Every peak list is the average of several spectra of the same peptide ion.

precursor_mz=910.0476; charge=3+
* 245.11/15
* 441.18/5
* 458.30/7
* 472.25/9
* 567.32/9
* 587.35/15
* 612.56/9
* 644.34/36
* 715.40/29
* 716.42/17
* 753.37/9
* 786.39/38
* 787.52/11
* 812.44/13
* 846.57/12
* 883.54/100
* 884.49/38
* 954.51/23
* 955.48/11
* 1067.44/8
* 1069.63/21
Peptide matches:
  M[+15.9949]YQGAGADM[+15.9949]GAAAGMDEDAPAAGGSAAGPK (40%)
  M[+15.9949]YQGAGADMGAAAGM[+15.9949]DEDAPAAGGSAAGPK (30%)
  MYQGAGADM[+15.9949]GAAAGM[+15.9949]DEDAPAAGGSAAGPK (20%)
Same sequence; the site is what is uncertain.
Peak annotations for the first candidate:
567.32	b(5)
587.35	y(7)
644.34	y(8)
715.40	y(9)
716.42	y(9) iso1
786.39	y(10)
787.52	y(10) iso1
883.54	y(11)
884.49	y(11) iso1
954.51	y(12)
955.48	y(12) iso1
1067.44	b(11)-H2O
1069.63	y(13)

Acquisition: The biological material was derived from Zea mays. The fragments were produced by HCD. Fragment tolerance: 0.5 m/z.